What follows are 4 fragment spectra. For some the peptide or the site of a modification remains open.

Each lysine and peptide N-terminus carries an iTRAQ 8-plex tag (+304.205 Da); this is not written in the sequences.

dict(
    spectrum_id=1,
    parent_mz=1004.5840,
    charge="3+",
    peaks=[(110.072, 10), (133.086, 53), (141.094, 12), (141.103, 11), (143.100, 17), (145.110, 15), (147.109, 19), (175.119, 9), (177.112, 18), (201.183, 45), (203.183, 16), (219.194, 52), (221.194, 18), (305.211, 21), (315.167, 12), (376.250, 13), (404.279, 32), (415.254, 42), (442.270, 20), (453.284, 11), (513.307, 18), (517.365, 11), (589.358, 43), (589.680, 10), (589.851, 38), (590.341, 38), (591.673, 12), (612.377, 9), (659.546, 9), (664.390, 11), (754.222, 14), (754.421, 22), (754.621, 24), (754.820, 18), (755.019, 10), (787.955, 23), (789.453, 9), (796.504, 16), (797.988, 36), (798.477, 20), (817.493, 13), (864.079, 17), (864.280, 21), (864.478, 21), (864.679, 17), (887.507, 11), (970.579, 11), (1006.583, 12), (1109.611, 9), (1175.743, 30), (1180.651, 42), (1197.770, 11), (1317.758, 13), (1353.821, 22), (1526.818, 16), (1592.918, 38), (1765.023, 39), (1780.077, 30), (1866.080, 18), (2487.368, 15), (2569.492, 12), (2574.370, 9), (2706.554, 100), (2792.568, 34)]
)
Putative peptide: HAVSEGTKAVTKYTSSK at M+1 (confidence 0.40)
Explained peaks: 305.21 [whole tag] | 442.27 [b1] | 513.31 [b2] | 2569.49 [y16] | 110.07 [imm H] | 612.38 [b3]

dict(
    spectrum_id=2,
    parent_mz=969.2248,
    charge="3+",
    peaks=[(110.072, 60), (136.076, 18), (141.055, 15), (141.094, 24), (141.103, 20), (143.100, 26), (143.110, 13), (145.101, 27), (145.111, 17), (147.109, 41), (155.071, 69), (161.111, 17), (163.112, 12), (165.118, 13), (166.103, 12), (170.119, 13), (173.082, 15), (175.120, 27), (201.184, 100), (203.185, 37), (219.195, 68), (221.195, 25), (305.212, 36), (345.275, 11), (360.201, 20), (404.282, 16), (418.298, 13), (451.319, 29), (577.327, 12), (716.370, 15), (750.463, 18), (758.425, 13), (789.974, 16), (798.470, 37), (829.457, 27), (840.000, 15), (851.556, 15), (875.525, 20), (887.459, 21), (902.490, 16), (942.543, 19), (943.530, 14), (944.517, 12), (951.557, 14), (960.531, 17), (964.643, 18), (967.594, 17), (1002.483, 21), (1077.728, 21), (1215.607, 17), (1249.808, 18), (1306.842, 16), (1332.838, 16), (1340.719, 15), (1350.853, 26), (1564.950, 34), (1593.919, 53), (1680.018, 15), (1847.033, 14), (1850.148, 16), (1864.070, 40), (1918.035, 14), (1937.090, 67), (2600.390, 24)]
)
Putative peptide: NKILTATVDNANVLLQIDNAR at M+1 (confidence 0.99)
Explained peaks: 1864.07 [b12] | 305.21 [whole tag] | 1564.95 [b9] | 829.46 [y7] | 175.12 [y1] | 1350.85 [b7] | 1077.73 [b4] | 875.53 [b11 2+] | 360.20 [y3] | 942.54 [y8] | 1249.81 [b6] | 964.64 [b3] | 1332.84 [b7-H2O] | 840.00 [b10 2+] | 1340.72 [y12] | 851.56 [b2] | 716.37 [y6] | 1847.03 [b12-NH3]

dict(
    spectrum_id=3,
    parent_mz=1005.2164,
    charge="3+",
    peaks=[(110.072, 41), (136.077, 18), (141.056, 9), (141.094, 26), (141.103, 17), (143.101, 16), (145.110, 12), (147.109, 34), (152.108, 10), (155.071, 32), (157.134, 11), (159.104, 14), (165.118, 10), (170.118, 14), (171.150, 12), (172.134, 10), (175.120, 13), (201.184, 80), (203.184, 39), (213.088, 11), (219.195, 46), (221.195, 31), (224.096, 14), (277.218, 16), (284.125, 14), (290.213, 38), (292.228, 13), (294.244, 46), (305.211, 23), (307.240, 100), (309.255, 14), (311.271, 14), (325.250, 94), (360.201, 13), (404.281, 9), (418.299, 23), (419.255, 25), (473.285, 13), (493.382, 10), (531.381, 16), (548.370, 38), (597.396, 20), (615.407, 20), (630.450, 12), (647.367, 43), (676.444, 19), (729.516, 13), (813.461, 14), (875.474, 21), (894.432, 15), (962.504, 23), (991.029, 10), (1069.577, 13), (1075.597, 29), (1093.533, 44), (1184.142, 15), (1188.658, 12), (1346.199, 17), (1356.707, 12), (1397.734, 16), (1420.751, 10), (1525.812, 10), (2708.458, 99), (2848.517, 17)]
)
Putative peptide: NLDLDSIIAEVKAQYEEIANR at M+1 (confidence 0.99)
Explained peaks: 1093.53 [y9] | 647.37 [b3] | 1075.60 [b7] | 419.26 [b1] | 962.50 [b6] | 305.21 [whole tag] | 875.47 [b5] | 136.08 [imm Y] | 894.43 [y7] | 1069.58 [y16 2+] | 175.12 [y1] | 473.29 [y4] | 360.20 [y3] | 1188.66 [b8] | 1525.81 [y10]

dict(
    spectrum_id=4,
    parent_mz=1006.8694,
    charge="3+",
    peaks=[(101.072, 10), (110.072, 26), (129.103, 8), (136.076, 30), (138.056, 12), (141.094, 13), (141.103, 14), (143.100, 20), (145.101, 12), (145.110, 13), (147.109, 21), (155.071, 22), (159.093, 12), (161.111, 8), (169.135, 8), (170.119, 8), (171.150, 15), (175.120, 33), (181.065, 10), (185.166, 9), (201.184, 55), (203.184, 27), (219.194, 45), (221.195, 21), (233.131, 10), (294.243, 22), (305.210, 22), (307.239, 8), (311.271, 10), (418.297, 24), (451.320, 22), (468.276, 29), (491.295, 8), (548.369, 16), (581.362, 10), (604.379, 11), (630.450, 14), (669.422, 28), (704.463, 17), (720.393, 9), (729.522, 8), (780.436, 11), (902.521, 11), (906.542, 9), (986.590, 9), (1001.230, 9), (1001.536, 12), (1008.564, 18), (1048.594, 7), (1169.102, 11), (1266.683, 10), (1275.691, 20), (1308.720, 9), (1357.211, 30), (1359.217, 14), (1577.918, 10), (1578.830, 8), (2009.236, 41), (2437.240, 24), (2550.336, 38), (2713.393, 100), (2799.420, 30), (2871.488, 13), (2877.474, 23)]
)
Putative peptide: YLTWASRQEPSQGTTTFAVTSILR at M+1 (confidence 0.40)
Explained peaks: 2713.39 [b22-NH3] | 2550.34 [y23] | 175.12 [y1] | 1357.21 [b22-NH3 2+] | 136.08 [imm Y] | 468.28 [b1] | 2437.24 [y22] | 1275.69 [y23 2+] | 1008.56 [b6-H2O] | 159.09 [imm W] | 581.36 [b2] | 101.07 [imm Q] | 1266.68 [y12] | 720.39 [b9 2+] | 906.54 [y8] | 1578.83 [y15]

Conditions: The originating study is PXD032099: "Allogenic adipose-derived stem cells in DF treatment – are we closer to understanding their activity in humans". Species sampled: Homo sapiens. The digesting enzyme was trypsin. The mass spectrometer was Q Exactive. Processing: isotope clusters collapsed and converted to charge 1; other peaks left as measured.